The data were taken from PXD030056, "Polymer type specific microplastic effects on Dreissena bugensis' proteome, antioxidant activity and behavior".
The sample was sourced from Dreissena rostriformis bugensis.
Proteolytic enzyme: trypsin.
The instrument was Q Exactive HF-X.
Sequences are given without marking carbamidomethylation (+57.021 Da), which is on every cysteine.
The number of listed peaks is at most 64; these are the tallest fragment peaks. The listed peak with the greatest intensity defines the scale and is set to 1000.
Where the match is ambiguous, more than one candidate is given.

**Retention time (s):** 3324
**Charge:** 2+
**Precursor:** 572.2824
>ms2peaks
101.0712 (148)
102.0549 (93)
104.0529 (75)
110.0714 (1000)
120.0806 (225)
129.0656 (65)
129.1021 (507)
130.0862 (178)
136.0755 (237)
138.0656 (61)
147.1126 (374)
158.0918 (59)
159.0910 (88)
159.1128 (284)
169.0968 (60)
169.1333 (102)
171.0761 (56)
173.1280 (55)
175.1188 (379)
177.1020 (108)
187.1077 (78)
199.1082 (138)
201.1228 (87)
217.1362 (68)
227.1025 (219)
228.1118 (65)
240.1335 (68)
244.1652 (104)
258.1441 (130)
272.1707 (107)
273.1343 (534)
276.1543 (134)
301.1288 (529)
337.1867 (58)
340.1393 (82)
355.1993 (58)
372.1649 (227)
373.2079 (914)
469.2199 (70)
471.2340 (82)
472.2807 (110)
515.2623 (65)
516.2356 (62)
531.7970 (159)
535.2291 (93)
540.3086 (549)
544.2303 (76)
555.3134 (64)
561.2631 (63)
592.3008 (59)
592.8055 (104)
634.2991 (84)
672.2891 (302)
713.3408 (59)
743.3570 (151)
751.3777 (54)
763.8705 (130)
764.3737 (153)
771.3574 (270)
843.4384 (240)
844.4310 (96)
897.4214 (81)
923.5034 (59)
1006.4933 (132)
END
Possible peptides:
1) HYGWQVPEK | 99%
PTMs: none | Chemical formula: C54H74N14O14 | Error: -0.6 ppm | Share of listed intensity explained: 64% | Bonds covered: 7 of 8 | Source protein: Uncharacterized protein (DPMN_121039, A0A9D4JP42) | Location: 228-236
Assignments: immonium H at 110.0714; y3+ at 373.2079; a2+ at 273.1343; b2+ at 301.1288; y1-H2O+ at 129.1021; y1+ at 147.1126; b5+ at 672.2891; b6+ at 771.3574; y7+ at 843.4384; immonium Y at 136.0755; internal-GWQ at 372.1649; internal-PE at 227.1025; y1-NH3+ at 130.0862; a6+ at 743.3570; immonium Q at 101.0712; internal-PE-CO at 199.1082; y2+ at 276.1543; y8+ at 1006.4933; y2-H2O+ at 258.1441; y4+ at 472.2807; immonium E at 102.0549; internal-YGWQ at 535.2291; immonium W at 159.0910; internal-GWQV at 471.2340; b3-H2O+ at 340.1393; b4+ at 544.2303; a4+ at 516.2356; y3-H2O+ at 355.1993